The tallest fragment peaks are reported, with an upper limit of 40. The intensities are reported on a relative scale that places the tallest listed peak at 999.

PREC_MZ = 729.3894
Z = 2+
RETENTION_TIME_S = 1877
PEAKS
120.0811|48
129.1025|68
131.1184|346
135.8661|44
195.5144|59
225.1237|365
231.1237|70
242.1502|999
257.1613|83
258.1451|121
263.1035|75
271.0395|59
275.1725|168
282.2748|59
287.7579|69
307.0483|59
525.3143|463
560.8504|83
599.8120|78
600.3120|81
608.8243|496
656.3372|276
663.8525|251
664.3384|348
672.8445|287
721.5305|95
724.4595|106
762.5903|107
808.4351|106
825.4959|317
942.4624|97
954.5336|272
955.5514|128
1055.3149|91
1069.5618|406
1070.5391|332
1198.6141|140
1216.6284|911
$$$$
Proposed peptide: LQFDETAKHLQK
Confidence: 99%
Share of listed intensity explained: 82%
Protein match: RIB43A-like with coiled-coils protein 2 (RIBC2, Q9H4K1)
Position in protein: 194-205
Measured neutral mass: 1456.764 Da
Stretches of unproven order: A7-K8
Annotation:
m/z 120.0811: immonium F
m/z 129.1025: y1-H2O+
m/z 225.1237: b2-NH3+
m/z 242.1502: b2+
m/z 257.1613: y2-H2O+
m/z 258.1451: y2-NH3+
m/z 263.1035: int. FD
m/z 275.1725: y2+
m/z 525.3143: y4+
m/z 599.8120: y10-H2O++
m/z 600.3120: y10-NH3++
m/z 608.8243: y10++
m/z 656.3372: b11++
m/z 663.8525: y11-H2O++
m/z 664.3384: y11-NH3++
m/z 672.8445: y11++
m/z 724.4595: y6+
m/z 825.4959: y7+
m/z 954.5336: y8+
m/z 1069.5618: y9+
m/z 1070.5391: b9+
m/z 1198.6141: y10-H2O+
m/z 1216.6284: y10+

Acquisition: This sample is of Homo sapiens origin. Peptides were produced with trypsin as the protease. For these spectra the fragmentation method was HCD.